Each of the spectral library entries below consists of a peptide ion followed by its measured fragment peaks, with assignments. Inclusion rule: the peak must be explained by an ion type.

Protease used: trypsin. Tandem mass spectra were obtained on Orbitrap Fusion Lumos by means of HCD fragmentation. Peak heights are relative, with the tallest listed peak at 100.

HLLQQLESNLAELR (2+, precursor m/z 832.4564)
(175.118,4%) (y1), (199.179,3%) (internal LL-CO),
(223.154,45%) (a2), (227.174,2%) (internal LL),
(242.149,2%) (internal LQ), (243.133,1%) (internal LE),
(251.149,68%) (b2), (257.123,1%) (internal QQ),
(288.202,13%) (y2), (346.222,29%) (b3-H2O),
(355.232,1%) (internal LLQ), (364.233,14%) (b3),
(370.207,2%) (internal LQQ), (417.244,3%) (y3),
(464.297,2%) (a4), (483.290,2%) (internal LLQQ),
(488.281,4%) (y4), (492.291,11%) (b4),
(592.354,2%) (a5), (601.364,3%) (y5),
(603.325,1%) (b5-NH3), (620.349,9%) (b5),
(641.839,3%) (y11-H2O++), (705.439,2%) (a6),
(715.407,4%) (y6), (733.432,6%) (b6),
(802.438,18%) (y7), (823.451,11%) (prec-H2O++),
(823.948,14%) (prec-NH3++), (862.472,4%) (b7),
(913.470,2%) (y8-H2O), (931.480,23%) (y8),
(1044.563,29%) (y9), (1063.547,2%) (b9),
(1154.611,4%) (y10-H2O), (1155.599,7%) (y10-NH3),
(1172.621,32%) (y10), (1176.631,2%) (b10),
(1247.666,3%) (b11), (1282.669,4%) (y11-H2O),
(1283.655,13%) (y11-NH3), (1300.679,46%) (y11),
(1376.711,5%) (b12), (1395.752,2%) (y12-H2O),
(1396.740,5%) (y12-NH3), (1413.763,100%) (y12),
(1489.795,1%) (b13), (1526.847,17%) (y13)
Estimated probability: 0.99

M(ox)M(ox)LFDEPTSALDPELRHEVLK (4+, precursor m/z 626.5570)
(231.078,7%) (b2-CH4SO), (260.195,16%) (y2),
(261.157,4%) (y6+++), (295.076,22%) (b2),
(344.161,10%) (b3-CH4SO), (380.165,6%) (a3),
(408.160,17%) (b3), (447.777,15%) (y7++),
(527.231,4%) (a4), (555.229,9%) (b4),
(560.824,100%) (y9++), (585.283,7%) (internal PTSALD),
(606.254,7%) (b5-CH4SO), (609.331,10%) (y10-H2O++),
(618.336,29%) (y10++), (670.252,21%) (b5),
(674.879,37%) (y11++), (710.396,13%) (y12++),
(710.897,16%) (y12++ M+1), (735.296,11%) (b6-CH4SO),
(753.913,41%) (y13++), (754.413,46%) (y13++ M+1),
(762.382,7%) (internal PELRHE), (771.305,6%) (a6),
(781.283,6%) (b6-H2O), (795.429,5%) (y14-H2O++),
(799.294,38%) (b6), (804.436,26%) (y14++),
(843.962,5%) (y15-H2O++), (852.963,6%) (y15++),
(1120.639,27%) (y9), (1235.668,8%) (y10)
Estimated probability: 0.99

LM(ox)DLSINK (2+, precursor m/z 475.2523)
(129.101,56%) (y1-H2O), (130.086,16%) (y1-NH3),
(147.112,33%) (y1), (197.127,46%) (b2-CH4SO),
(243.144,15%) (y2-H2O), (244.128,27%) (y2-NH3),
(261.125,38%) (b2), (261.154,96%) (y2),
(298.138,21%) (internal DLS-H2O), (312.154,16%) (b3-CH4SO),
(315.164,10%) (internal SIN), (316.149,30%) (internal DLS),
(348.157,9%) (a3), (374.238,25%) (y3),
(376.152,67%) (b3), (410.201,9%) (y7-NH3++),
(443.254,29%) (y4-H2O), (461.270,45%) (y4),
(463.182,14%) (internal M(ox)DLS), (512.268,16%) (b5-CH4SO),
(558.256,12%) (b5-H2O), (574.353,27%) (y5),
(689.379,100%) (y6), (772.415,40%) (y7-CH4SO),
(836.413,46%) (y7)
Estimated probability: 0.99

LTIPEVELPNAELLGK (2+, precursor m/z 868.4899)
(147.112,3%) (y1), (183.148,4%) (internal IP-CO),
(186.122,3%) (y2-H2O), (187.143,8%) (a2),
(197.127,14%) (b2-H2O), (199.107,17%) (internal PE-CO),
(199.179,13%) (internal LL-CO), (204.133,11%) (y2),
(211.143,3%) (internal IP), (215.138,19%) (b2),
(227.102,43%) (internal PE), (227.174,8%) (internal LL),
(229.117,3%) (internal EV), (243.133,11%) (internal EL),
(283.138,2%) (internal PNA), (294.180,2%) (internal TIP-H2O),
(296.160,2%) (internal AEL-H2O), (308.159,2%) (internal PEV-H2O),
(310.211,12%) (b3-H2O), (312.191,3%) (internal TIP),
(314.170,2%) (internal AEL), (317.217,7%) (y3),
(326.170,26%) (internal PEV), (340.186,4%) (internal IPE),
(342.201,2%) (internal VEL), (356.217,2%) (internal ELL),
(412.181,8%) (internal PNAE), (421.240,3%) (y8++),
(430.301,9%) (y4), (439.253,3%) (internal IPEV),
(455.212,28%) (internal PEVE), (525.264,13%) (internal PNAEL),
(559.343,5%) (y5), (568.296,19%) (internal PEVEL),
(630.381,3%) (y6), (635.374,2%) (b6-H2O),
(638.349,13%) (internal PNAELL), (695.882,3%) (y13-H2O++),
(696.378,4%) (y13-NH3++), (704.885,26%) (y13++),
(744.420,3%) (y7), (761.428,2%) (y14++),
(761.927,3%) (y14++ M+1), (764.419,3%) (b7-H2O),
(823.464,2%) (y8-H2O), (824.449,3%) (y8-NH3),
(841.474,100%) (y8), (954.557,28%) (y9),
(1083.598,34%) (y10), (1182.667,31%) (y11),
(1311.706,10%) (y12), (1408.761,54%) (y13)
Estimated probability: 0.99

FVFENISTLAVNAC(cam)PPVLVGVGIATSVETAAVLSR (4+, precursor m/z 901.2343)
(175.118,10%) (y1), (179.116,8%) (y3-H2O++),
(186.087,11%) (internal NA), (219.148,20%) (a2),
(247.142,15%) (b2), (262.150,14%) (y2),
(277.117,8%) (internal FE), (285.153,18%) (internal AVN),
(294.180,22%) (internal PPV), (346.117,13%) (internal NAC(cam)),
(375.233,23%) (y3), (407.263,23%) (internal PPVL),
(474.301,24%) (y4), (506.330,29%) (internal PPVLV),
(545.338,38%) (y5), (563.351,14%) (internal PPVLVG),
(616.374,22%) (y6), (717.423,39%) (y7),
(750.377,24%) (b6), (846.462,100%) (y8),
(920.443,18%) (b8-H2O), (938.456,13%) (b8),
(945.528,55%) (y9), (1009.578,21%) (y21-H2O++),
(1010.079,33%) (y21-NH3++), (1018.585,87%) (y21++),
(1032.561,51%) (y10), (1051.537,15%) (b9),
(1052.545,17%) (b9 M+1), (1122.579,30%) (b10),
(1133.610,78%) (y11), (1204.643,70%) (y12),
(1221.643,15%) (b11), (1317.724,11%) (y13),
(1356.733,11%) (y14-H2O), (1374.750,40%) (y14),
(1406.714,14%) (b13), (1473.805,10%) (y15),
(1530.836,32%) (y16), (1629.906,13%) (y17)
Estimated probability: 0.99

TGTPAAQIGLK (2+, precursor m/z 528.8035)
(129.101,19%) (y1-H2O), (130.085,11%) (y1-NH3),
(147.112,22%) (y1), (159.075,22%) (b2),
(232.128,7%) (a3), (240.133,5%) (internal PAA),
(260.123,14%) (b3), (317.217,12%) (y3),
(368.191,7%) (internal PAAQ), (399.246,92%) (y8++),
(430.300,8%) (y4), (440.764,27%) (y9-H2O++),
(469.274,8%) (y10-H2O++), (481.274,9%) (internal PAAQI),
(519.797,4%) (prec-H2O++), (538.297,12%) (internal PAAQIG),
(558.360,4%) (y5), (629.395,30%) (y6),
(700.432,43%) (y7), (797.484,100%) (y8)
Estimated probability: 0.99